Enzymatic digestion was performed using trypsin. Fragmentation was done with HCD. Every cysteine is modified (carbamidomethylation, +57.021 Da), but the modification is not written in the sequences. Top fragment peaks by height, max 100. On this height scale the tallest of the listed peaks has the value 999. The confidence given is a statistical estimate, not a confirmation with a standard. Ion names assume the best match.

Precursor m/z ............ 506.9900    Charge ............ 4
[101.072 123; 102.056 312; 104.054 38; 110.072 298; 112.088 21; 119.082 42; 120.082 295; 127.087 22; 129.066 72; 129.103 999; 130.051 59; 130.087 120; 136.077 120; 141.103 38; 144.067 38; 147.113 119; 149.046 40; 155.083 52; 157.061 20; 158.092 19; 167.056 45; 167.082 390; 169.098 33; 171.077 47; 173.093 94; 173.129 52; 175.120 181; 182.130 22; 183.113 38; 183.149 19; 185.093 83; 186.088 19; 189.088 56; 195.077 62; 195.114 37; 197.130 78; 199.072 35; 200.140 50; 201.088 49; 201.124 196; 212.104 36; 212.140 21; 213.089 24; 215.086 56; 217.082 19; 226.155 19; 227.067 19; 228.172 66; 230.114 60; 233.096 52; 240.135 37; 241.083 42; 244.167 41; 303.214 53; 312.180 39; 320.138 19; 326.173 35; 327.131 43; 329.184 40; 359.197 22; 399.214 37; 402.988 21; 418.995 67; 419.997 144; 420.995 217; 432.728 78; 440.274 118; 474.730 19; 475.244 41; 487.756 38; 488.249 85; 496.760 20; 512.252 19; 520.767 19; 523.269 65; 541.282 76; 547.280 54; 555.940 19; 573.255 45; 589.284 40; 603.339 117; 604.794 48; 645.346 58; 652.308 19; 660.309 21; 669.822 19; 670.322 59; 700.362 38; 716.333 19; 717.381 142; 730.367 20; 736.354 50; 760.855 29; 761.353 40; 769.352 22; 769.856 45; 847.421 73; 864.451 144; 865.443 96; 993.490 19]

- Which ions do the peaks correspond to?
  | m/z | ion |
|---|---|
| 147.113 | y1 |
| 303.214 | y2 |
| 440.274 | y3 |
| 603.339 | y4 |
| 717.381 | y5 |
| 359.197 | y5++ |
| 864.451 | y6 |
| 432.728 | y6++ |
| 496.760 | y7++ |
| 547.280 | y8++ |
| 604.794 | y9++ |
| 769.352 | y12++ |
| 555.940 | y13+++ |
| 474.730 | y15++++ |
| 488.249 | b4 |
| 129.103 | y1-H2O |
| 130.087 | y1-NH3 |
| 700.362 | y5-NH3 |
| 847.421 | y6-NH3 |
| 660.309 | y10-H2O++ |
| 541.282 | b5-H2O |
| 670.322 | b6-H2O |
| 102.056 | a1 |
| 233.096 | a2 |
| 329.184 | internal KAE |
| 101.072 | imm. Q |
| 104.054 | imm. M |
| 110.072 | imm. H |
| 112.088 | imm. R-NH3 |
| 120.082 | imm. F |
| 136.077 | imm. Y |

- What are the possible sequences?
  EMVKAEEDTQFNYHRK
How sure: strong, 90%